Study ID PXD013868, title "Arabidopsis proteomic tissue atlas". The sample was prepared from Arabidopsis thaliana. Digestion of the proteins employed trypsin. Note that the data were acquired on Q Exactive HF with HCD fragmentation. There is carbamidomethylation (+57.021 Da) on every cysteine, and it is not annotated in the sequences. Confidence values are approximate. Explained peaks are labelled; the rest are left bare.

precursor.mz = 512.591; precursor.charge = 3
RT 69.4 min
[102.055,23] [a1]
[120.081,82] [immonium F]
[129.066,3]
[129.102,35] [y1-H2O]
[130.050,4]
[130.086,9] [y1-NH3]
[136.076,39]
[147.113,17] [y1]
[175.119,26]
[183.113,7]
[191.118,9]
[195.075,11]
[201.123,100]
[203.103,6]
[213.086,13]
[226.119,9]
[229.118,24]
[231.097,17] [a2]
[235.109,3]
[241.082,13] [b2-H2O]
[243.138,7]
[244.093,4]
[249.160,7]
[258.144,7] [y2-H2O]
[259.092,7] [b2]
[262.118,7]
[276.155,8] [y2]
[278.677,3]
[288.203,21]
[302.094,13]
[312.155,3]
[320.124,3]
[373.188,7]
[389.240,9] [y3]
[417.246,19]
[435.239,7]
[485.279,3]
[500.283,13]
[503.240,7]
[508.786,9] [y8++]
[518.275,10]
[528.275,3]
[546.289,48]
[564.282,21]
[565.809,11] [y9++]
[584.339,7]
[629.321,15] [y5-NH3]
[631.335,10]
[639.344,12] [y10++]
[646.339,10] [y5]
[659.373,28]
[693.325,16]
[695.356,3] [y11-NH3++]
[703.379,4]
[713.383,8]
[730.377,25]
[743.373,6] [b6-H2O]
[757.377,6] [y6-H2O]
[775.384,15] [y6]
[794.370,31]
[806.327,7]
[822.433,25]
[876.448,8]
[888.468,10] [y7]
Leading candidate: EEFNKIEQELEK 99%
Order not shown by the fragments: Q8-E9
Probable co-eluting peptide: LKENVEYLEELR (3+), giving y1 = 175.119; y2 = 288.203; y3 = 417.246; y4 = 546.289; b5 = 584.339; y5 = 659.373; b6 = 713.383; y6 = 822.433; b7 = 876.448